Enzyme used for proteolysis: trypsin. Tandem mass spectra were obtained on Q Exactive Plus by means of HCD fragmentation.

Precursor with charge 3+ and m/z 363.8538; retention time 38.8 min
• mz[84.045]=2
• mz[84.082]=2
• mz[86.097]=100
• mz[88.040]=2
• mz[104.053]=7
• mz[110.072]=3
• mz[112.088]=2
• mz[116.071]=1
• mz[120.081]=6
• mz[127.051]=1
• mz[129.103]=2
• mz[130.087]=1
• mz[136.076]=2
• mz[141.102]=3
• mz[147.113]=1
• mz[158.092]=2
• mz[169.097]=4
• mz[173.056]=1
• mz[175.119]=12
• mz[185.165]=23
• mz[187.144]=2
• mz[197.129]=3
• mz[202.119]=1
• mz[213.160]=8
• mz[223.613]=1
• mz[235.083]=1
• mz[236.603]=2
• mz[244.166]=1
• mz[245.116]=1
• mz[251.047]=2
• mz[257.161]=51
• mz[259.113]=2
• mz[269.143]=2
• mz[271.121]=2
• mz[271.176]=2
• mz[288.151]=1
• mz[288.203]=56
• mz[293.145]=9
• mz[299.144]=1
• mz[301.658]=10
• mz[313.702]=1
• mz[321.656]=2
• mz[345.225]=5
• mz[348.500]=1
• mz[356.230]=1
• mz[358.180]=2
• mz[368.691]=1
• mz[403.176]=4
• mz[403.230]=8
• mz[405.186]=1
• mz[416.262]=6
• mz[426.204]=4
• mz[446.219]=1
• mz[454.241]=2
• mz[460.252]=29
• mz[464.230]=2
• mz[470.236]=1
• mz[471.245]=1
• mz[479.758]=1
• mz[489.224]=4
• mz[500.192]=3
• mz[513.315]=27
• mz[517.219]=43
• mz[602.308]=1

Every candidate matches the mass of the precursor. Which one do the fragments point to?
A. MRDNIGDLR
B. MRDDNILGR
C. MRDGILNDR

The answer is A.

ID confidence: firm
Matched peaks: 86.097 -> L/I immonium | 288.203 -> y2 | 517.219 -> b4 | 460.252 -> y4 | 175.119 -> y1 | 403.230 -> y3 | 104.053 -> M immonium | 489.224 -> a4 | 403.176 -> b3 | 500.192 -> b4-17 | 158.092 -> y1-17 | 271.176 -> y2-17 | 259.113 -> b4^2 | 358.180 -> prec-17^3 | 112.088 -> R-17 immonium | 88.040 -> D immonium | 271.121 -> b2-17 | 202.119 -> y3^2 | 173.056 -> int(GD) | 479.758 -> y8^2 | 471.245 -> y8-17^2 | 288.151 -> b2